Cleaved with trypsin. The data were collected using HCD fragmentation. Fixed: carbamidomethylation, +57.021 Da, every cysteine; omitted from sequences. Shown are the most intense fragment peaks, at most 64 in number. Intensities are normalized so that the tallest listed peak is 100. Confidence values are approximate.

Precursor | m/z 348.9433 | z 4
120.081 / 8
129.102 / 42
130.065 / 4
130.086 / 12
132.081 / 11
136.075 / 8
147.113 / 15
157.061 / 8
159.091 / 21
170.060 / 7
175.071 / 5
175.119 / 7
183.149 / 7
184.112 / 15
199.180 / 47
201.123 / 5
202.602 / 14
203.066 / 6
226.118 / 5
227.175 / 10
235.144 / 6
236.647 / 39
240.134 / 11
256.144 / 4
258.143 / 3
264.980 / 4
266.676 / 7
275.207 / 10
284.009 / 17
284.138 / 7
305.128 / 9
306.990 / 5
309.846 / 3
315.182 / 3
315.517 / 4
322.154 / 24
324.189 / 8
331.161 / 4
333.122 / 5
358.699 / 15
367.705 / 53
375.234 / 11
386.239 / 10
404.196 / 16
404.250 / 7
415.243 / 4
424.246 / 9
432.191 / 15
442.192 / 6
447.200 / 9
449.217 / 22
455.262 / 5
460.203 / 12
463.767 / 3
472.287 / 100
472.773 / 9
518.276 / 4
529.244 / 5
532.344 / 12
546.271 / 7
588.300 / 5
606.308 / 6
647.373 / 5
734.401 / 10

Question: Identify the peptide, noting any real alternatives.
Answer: WYVPLSDKEKK (prob. 0.99)

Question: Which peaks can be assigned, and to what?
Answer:
m/z 129.102: y1-H2O
m/z 130.086: y1-NH3
m/z 136.075: Imm-Y
m/z 147.113: y1
m/z 159.091: Imm-W
m/z 266.676: y4 2+
m/z 275.207: y2
m/z 315.182: y5-H2O 2+
m/z 315.517: y8 3+
m/z 322.154: a2
m/z 324.189: y5 2+
m/z 331.161: SDK internal
m/z 358.699: y6-H2O 2+
m/z 367.705: y6 2+
m/z 386.239: y3-H2O
m/z 404.250: y3
m/z 415.243: y7-H2O 2+
m/z 424.246: y7 2+
m/z 449.217: b3
m/z 460.203: SDKE internal
m/z 463.767: y8-H2O 2+
m/z 472.773: y8 2+
m/z 518.276: a4
m/z 532.344: y4
m/z 546.271: b4
m/z 647.373: y5
m/z 734.401: y6

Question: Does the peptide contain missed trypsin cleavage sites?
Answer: 2 in total, after K8 and K10.

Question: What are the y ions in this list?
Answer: y1, y2, y3, y4, y5, y6, y7 and y8.

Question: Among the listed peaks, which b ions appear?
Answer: b3 and b4.